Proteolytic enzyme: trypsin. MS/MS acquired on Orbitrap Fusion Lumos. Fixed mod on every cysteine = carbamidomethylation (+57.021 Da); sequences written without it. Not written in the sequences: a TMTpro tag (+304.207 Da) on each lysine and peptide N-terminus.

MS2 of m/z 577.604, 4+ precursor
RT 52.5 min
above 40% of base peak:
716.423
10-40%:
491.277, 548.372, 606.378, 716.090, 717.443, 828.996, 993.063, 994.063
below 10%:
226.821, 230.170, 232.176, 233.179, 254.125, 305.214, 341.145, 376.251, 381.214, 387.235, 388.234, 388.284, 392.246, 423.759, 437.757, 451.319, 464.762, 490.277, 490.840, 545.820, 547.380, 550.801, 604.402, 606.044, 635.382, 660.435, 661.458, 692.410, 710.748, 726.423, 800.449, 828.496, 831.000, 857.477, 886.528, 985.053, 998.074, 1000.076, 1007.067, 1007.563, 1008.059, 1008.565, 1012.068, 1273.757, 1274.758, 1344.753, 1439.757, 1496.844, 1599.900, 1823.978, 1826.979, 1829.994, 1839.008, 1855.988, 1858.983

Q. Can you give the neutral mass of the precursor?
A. 2306.387 Da, calculated as (m/z − 1.00728) × 4.

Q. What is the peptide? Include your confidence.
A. ADNRLPENLKPK
Match confidence: confident
Close rivals: nothing close

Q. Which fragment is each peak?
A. whole tag = 305.214, internal-PEN = 341.145, b1 = 376.251, b4^2 = 381.214, b5^2 = 437.757, y1 = 451.319, y3^2 = 490.840, b2 = 491.277, y4^2 = 547.380, y2 = 548.372, b7^2 = 550.801, y5^2 = 604.402, y10^3 = 606.378, internal-NLK = 660.435, b5-NH3 = 857.477, internal-PENLK = 886.528

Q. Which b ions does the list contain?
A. b1, b2, b4, b5 and b7.

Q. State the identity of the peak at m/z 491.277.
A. Peak m/z 491.277 -> b2: the first 2 residues (AD), charge 1+.

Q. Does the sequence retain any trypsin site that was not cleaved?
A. The enzyme failed to cut after R4, giving a count of 1.